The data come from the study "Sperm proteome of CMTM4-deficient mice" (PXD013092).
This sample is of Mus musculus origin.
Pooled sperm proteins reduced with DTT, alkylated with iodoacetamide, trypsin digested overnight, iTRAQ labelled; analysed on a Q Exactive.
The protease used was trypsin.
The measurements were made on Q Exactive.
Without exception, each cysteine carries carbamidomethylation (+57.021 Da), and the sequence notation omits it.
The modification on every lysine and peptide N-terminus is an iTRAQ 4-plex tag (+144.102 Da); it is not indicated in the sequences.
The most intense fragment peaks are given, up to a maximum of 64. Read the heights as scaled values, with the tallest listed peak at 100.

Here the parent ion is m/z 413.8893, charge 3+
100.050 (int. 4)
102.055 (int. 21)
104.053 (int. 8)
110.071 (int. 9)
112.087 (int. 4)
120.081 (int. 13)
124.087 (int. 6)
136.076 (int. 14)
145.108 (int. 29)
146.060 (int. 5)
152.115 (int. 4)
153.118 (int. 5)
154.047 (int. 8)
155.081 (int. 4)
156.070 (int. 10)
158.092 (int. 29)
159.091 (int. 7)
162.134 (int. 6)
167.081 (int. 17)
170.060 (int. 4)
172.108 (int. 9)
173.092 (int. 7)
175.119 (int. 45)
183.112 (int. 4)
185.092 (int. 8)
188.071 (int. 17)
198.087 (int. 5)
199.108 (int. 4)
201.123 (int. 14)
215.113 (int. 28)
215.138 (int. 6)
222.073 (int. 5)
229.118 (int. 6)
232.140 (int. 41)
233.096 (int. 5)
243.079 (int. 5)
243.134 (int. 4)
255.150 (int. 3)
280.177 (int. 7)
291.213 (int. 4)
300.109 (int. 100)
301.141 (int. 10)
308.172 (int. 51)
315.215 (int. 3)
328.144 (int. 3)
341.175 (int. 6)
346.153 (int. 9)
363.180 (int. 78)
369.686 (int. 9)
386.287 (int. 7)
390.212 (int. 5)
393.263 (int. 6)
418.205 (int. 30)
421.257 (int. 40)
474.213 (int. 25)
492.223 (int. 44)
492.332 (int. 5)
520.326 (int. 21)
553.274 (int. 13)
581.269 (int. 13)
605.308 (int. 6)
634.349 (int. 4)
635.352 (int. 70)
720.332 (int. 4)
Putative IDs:
- YLVDLEMGR: 99%
Formula: C52[13C]3H90N13[15N]O16S
Calculated mass: 1238.6451 Da
Mass error: +0.8 ppm
Explained intensity: 62%
Bond coverage: 8 of 8
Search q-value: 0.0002
From protein: Cystatin-12 (Cst12, Q9DAN8)
Position in protein: 71-79
Species: Mus musculus
Observed mass: 1238.646 Da
Order not shown by the fragments: none
Explained peaks:
- 102.055: imm E
- 104.053: imm M
- 112.087: imm R-NH3
- 136.076: imm Y
- 145.108: tag ion
- 158.092: y1-NH3
- 175.119: y1
- 201.123: internal-DL-CO
- 215.113: y2-NH3
- 215.138: internal-LE-CO
- 229.118: internal-DL
- 232.140: y2
- 243.134: internal-LE
- 280.177: a1
- 308.172: b1
- 346.153: y3-NH3
- 363.180: y3
- 393.263: a2
- 421.257: b2
- 474.213: y4-H2O
- 492.223: y4
- 492.332: a3
- 520.326: b3
- 605.308: y5
- 635.352: b4
- 720.332: y6